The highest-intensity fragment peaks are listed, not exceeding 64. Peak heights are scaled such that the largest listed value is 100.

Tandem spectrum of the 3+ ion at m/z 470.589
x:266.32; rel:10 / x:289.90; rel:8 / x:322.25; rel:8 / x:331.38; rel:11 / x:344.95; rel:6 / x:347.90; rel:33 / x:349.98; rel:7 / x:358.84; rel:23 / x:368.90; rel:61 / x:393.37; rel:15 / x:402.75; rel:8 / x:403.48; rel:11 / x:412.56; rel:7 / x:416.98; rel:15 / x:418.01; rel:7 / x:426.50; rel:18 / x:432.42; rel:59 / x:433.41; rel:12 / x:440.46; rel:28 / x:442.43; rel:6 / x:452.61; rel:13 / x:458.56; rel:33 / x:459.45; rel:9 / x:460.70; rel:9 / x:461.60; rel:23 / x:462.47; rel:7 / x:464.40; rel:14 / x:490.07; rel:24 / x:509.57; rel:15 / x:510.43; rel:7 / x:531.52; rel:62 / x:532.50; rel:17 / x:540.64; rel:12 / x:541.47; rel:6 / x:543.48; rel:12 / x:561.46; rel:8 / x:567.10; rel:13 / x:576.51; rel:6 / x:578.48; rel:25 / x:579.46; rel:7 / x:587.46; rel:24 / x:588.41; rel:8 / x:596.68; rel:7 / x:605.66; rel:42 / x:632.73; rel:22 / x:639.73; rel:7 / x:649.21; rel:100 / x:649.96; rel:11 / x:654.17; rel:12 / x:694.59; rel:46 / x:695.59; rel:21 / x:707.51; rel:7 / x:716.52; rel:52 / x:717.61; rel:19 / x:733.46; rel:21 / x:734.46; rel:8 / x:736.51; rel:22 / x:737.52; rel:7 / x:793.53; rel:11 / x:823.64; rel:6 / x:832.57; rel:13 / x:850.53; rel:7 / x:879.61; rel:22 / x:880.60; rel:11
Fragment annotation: 266.32 is y5(2+); 331.38 is y3; 347.90 is y6(2+); 358.84 is b6(2+); 412.56 is y7(2+); 432.42 is y4; 433.41 is y4 13C; 440.46 is b7(2+) or b4-H2O; 490.07 is b8(2+); 531.52 is y5; 532.50 is y5 13C; 540.64 is b9(2+); 567.10 is b10-H2O(2+); 587.46 is b5; 588.41 is b5 13C; 632.73 is b11(2+) or y11-H2O(2+); 694.59 is y6; 695.59 is y6 13C; 716.52 is b6; 717.61 is b6 13C; 823.64 is y7; 879.61 is b7; 880.60 is b7 13C
Best match: KISEEEYVTAIK
P(correct): 99%
Elemental formula: C63H104N14O22 | Bond coverage: 5 of 11 | Protein: 5-methyltetrahydropteroyltriglutamate--homocysteine S-methyltransferase (SELMODRAFT_171028, D8RFL9) | Location: 458-469 | Taxon: Selaginella moellendorffii | Measured neutral mass: 1408.745 Da | Residues whose order the peaks leave open: K1-E5, A10-K12

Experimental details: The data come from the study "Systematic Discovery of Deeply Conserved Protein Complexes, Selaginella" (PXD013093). This sample is of Selaginella moellendorffii origin. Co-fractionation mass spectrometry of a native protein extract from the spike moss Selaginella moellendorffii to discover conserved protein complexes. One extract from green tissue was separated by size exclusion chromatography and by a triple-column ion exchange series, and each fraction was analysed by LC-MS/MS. The peptides come from proteins digested with trypsin. Measured on Orbitrap Fusion Lumos. Expect fragment mass errors of up to 0.5 m/z.